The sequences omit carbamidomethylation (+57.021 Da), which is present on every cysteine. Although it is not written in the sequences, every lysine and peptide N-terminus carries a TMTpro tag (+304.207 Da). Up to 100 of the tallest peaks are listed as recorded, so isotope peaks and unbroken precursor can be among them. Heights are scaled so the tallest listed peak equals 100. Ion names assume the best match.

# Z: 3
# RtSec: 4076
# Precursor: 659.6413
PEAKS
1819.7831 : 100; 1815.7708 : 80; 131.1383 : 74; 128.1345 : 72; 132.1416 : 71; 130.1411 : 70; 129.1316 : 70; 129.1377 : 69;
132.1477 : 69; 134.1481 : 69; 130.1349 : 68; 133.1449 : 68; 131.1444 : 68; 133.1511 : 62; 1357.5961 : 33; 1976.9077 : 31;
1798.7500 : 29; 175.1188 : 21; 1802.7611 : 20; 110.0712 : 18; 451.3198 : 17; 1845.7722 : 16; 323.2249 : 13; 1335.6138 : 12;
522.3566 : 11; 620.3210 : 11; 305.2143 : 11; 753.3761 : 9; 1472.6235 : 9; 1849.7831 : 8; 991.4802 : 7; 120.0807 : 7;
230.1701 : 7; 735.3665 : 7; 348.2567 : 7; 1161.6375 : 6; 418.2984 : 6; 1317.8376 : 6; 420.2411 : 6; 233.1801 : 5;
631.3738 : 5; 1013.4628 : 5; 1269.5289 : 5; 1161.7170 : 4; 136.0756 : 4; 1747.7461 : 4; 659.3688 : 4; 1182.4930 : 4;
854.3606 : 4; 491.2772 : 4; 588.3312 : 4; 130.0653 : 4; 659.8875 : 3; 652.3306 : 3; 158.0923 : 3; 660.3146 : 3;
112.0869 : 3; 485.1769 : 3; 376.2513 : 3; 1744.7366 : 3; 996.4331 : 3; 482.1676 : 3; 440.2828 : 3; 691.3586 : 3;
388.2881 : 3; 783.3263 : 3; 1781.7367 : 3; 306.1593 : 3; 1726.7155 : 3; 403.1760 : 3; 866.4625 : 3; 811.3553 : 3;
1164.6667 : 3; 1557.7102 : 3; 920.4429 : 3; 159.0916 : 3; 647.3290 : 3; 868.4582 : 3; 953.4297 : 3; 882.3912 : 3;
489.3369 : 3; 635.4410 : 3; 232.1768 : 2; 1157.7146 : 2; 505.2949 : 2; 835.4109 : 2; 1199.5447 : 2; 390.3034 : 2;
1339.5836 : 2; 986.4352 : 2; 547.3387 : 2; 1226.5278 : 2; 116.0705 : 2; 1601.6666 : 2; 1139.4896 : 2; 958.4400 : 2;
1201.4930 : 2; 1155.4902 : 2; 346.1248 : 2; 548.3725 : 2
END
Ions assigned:
175.12 → y1 +R
306.16 → y2 +M
647.33 → y5 +LNN
920.44 → y8 +AAM
991.48 → y9 +A
1357.60 → y13
1472.62 → y14 +D
1601.67 → y15 +E
376.25 → b1 +A
505.29 → b2 +E
620.32 → b3 +D
691.36 → b4 +A
835.41 → b6 +SG
986.44 → b7 +E[+21.9819]
1199.54 → b10 +AAA
1557.71 → b13 +MLN
158.09 → y1-NH3
403.18 → y3-NH3
1182.49 → y11-NH3
1269.53 → y12-NH3
1339.58 → y13-H2O
348.26 → a1
958.44 → a7
1976.91 → precursor
112.09 → Imm-R-NH3
305.21 → whole tag
128.13 → reporter
129.13 → reporter
129.14 → reporter
130.13 → reporter
130.14 → reporter
131.14 → reporter
131.14 → reporter
132.14 → reporter
132.15 → reporter
133.14 → reporter
133.15 → reporter
134.15 → reporter
Assignment: AEDASGEAAAMLNNMR + a sodium ion in place of a proton (+21.982 Da) (site open), probability 0.90
Taxon: Rattus norvegicus

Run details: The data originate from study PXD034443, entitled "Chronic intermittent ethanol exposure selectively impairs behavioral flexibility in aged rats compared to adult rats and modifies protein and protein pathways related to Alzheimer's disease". In terms of species, the sample is from Rattus norvegicus. The proteins had been digested by trypsin. Spectra were acquired on Q Exactive HF.